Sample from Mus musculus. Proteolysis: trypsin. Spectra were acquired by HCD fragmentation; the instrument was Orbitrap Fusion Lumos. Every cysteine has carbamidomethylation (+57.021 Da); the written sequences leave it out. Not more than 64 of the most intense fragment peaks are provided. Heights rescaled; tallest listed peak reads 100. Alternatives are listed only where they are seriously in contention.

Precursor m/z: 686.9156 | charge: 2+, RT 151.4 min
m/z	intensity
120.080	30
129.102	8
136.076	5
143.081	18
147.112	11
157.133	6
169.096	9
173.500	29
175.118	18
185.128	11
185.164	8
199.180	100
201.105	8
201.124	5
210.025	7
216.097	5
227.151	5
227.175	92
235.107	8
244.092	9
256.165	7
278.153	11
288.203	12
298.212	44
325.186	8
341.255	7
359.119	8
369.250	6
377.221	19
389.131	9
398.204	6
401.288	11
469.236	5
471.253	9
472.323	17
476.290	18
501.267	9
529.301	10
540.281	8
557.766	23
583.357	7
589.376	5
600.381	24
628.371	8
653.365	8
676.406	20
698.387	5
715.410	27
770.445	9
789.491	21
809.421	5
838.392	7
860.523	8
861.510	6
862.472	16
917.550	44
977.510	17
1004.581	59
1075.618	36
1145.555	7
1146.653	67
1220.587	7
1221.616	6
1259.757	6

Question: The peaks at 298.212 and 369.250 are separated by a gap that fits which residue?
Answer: The difference is 71.038, which corresponds to alanine (A), residue mass 71.037.

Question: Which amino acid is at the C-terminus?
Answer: The residue is lysine (K).

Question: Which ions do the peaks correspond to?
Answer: 147.112: y1 +K | 278.153: y2 +M | 377.221: y3 +V | 476.290: y4 +V | 589.376: y5 +L | 676.406: y6 +S | 789.491: y7 +L | 860.523: y8 +A | 917.550: y9 +G | 1004.581: y10 +S | 1075.618: y11 +A | 1146.653: y12 +A | 227.175: b2 +IL | 298.212: b3 +A | 369.250: b4 +A | 129.102: y1-H2O | 529.301: y11-H2O++ | 199.180: a2 | 341.255: a4 | 143.081: internal AA | 157.133: internal LA-CO | 185.128: internal LA | 201.124: internal LS | 216.097: internal ASG | 256.165: internal LAA

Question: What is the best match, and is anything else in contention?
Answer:
1. ILAASGALSLVVMK (0.99)